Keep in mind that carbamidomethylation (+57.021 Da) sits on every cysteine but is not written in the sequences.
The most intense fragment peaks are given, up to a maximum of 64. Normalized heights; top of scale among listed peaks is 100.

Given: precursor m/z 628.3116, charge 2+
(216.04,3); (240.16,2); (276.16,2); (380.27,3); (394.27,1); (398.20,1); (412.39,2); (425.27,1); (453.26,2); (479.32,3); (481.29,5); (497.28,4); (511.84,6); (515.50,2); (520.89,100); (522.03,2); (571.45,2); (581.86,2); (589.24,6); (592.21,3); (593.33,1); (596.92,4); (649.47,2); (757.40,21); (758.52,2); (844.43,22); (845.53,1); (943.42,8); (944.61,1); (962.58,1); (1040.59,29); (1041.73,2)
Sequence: NTPVSPAPSEEK (secure)
Formula: C53H86N14O21; Calculated monoisotopic mass: 1254.6092 Da; Explained intensity: 84%; Protein: Ribonuclease R (rnr, O32231); Residues: 740-751; Species: Bacillus subtilis; Precursor neutral mass: 1254.609 Da; Peptide ends: one end was not made by the enzyme
Labelled peaks: 276.16 = y2, 589.24 = y5, 757.40 = y7, 844.43 = y8, 943.42 = y9, 1040.59 = y10, 520.89 = y10^2+, 216.04 = b2, 511.84 = y10-H2O^2+, 481.29 = b5-H2O, 758.52 = y7 M+1, 845.53 = y8 M+1, 944.61 = y9 M+1, 1041.73 = y10 M+1

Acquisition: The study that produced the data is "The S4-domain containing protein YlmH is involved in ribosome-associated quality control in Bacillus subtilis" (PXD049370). The material is from Bacillus subtilis subsp. subtilis str. 168. The sample: strain: 168; material: cells; medium: LB; extract: anti-FLAG affinity pull-down, in-gel tryptic digest. For digestion, trypsin was used. MS/MS acquired on Q Exactive Plus. MS2 resolution: low (0.5 m/z tolerance).